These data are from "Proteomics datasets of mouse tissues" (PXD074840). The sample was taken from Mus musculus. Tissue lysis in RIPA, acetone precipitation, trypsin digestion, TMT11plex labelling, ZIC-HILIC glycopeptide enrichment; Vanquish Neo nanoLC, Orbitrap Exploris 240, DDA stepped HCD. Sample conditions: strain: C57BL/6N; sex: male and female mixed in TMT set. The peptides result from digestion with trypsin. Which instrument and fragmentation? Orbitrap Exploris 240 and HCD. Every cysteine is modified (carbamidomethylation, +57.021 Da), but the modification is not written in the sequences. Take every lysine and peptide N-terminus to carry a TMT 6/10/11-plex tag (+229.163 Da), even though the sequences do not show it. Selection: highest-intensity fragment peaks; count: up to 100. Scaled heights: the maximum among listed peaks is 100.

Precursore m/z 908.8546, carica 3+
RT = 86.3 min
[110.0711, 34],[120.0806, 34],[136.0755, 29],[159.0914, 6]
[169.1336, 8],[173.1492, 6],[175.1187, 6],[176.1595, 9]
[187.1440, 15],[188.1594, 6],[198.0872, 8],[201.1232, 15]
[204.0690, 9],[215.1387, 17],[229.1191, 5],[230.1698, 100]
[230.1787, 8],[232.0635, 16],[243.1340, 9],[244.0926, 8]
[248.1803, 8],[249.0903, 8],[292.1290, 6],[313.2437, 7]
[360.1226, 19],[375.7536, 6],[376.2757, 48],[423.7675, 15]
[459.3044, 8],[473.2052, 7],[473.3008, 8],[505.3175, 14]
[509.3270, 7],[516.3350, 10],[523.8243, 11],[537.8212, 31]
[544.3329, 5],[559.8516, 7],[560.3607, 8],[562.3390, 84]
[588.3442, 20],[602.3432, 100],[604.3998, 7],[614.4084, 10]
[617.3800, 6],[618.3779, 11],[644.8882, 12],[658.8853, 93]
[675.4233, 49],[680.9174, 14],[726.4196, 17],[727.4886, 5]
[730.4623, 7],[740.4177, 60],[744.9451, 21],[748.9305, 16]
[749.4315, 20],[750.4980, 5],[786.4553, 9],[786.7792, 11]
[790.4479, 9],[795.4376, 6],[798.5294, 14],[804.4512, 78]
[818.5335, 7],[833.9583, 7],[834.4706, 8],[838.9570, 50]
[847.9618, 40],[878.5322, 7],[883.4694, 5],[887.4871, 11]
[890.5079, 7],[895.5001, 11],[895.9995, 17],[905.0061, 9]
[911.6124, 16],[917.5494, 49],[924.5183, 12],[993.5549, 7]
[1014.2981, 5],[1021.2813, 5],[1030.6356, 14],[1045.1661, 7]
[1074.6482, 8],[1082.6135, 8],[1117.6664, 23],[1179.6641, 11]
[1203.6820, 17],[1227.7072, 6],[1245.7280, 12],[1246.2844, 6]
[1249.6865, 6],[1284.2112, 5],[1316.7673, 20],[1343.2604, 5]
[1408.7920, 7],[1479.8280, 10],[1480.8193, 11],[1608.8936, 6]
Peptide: MKQVEELYQSLLELGEK
Estimated confidence: 99%
Other contenders: none
Monoisotopic mass: 2723.5388 Da
Share of listed intensity explained: 58%
Cleavages seen: 13 of 16
Protein match: Spectrin alpha chain, non-erythrocytic 1 (Sptan1, P16546)
Position in protein: 1066-1082
Order not fixed by the main ion series: M1-Q3, L12-E13
Peak annotations:
376.2757 → y(1)
505.3175 → y(2)
562.3390 → y(3)
675.4233 → y(4)
917.5494 → y(6)
1030.6356 → y(7)
1117.6664 → y(8)
1245.7280 → y(9)
1408.7920 → y(10)
423.7675 → b(3)²⁺
473.3008 → b(4)²⁺
537.8212 → b(5)²⁺
1203.6820 → b(6)
602.3432 → b(6)²⁺
1316.7673 → b(7)
658.8853 → b(7)²⁺
1479.8280 → b(8)
740.4177 → b(8)²⁺
847.9618 → b(10)²⁺
544.3329 → y(3)-H2O
786.4553 → y(5)-H2O
1227.7072 → y(9)-H2O
795.4376 → b(9)-H2O²⁺
838.9570 → b(10)-H2O²⁺
895.5001 → b(11)-H2O²⁺
895.9995 → b(11)-NH3²⁺
818.5335 → a(3)
201.1232 → int(SL)
215.1387 → int(EL-CO)
229.1191 → int(VE)
243.1340 → int(EL)
292.1290 → int(YQ)
136.0755 → immonium Y
230.1698 → tag ion
1480.8193 → b(8) M+1